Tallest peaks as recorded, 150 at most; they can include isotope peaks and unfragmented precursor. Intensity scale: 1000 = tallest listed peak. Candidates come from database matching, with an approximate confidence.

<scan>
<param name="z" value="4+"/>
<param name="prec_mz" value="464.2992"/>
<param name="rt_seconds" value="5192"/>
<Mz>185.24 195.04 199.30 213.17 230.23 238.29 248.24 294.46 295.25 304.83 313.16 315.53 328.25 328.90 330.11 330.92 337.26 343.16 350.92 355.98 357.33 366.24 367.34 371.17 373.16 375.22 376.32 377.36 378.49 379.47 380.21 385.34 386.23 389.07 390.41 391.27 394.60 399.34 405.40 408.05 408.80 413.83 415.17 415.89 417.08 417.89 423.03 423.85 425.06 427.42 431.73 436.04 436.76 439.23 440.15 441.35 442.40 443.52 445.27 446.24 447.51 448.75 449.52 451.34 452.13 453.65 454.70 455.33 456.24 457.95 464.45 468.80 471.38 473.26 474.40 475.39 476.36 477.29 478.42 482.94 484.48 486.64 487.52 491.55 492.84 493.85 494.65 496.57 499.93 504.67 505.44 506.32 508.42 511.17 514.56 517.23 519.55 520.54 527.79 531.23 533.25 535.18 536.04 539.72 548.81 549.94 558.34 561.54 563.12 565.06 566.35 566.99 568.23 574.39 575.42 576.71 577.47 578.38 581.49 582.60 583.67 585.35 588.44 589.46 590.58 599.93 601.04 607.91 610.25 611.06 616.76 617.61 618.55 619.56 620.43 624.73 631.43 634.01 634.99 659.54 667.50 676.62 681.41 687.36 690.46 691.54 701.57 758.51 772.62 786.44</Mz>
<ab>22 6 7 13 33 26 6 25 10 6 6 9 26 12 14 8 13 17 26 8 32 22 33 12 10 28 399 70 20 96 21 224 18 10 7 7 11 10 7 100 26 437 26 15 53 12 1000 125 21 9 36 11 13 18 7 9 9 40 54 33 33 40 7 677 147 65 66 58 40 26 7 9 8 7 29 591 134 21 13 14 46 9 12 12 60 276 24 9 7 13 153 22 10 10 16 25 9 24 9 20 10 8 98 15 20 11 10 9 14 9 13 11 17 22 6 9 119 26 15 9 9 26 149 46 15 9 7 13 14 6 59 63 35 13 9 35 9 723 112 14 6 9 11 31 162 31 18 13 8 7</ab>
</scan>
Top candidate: [+229.1629]-K[+229.1629]LN[+0.9840]GHSGLIVK[+229.1629] (probable, 90%)
Mods: a TMT 6/10/11-plex tag on the N-terminus, a TMT 6/10/11-plex tag on K1, deamidation on N3 and a TMT 6/10/11-plex tag on K11 | Elemental formula: C76[13C]12H151N18[15N]3O21 | Error: -1.6 ppm | Backbone bonds with an ion: 5 of 10 | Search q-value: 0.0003 | Protein: FERM domain-containing protein 6 (FRMD6, Q96NE9) | Protein positions: 492-502 | Species: Homo sapiens | Observed mass: 1853.168 Da
Assigned peaks: 376.32 (y1), 475.39 (y2), 588.44 (y3), 505.44 (b5^2+), 577.47 (b7^2+), 385.34 (b7^3+), 634.01 (b8^2+), 690.46 (b9^2+), 493.85 (b10^3+), 423.03 (b8^3+ or y6^2+), 377.36 (y1 M+1), 476.36 (y2 M+1), 589.46 (y3 M+1)

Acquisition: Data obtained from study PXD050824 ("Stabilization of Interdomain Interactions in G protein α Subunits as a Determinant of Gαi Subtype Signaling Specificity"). Sampled organism(s): Homo sapiens. The proteins were cleaved with trypsin. Precursors were fragmented using CID; instrument: Orbitrap Fusion. Fragment masses are of low resolution, good to about 0.5 m/z.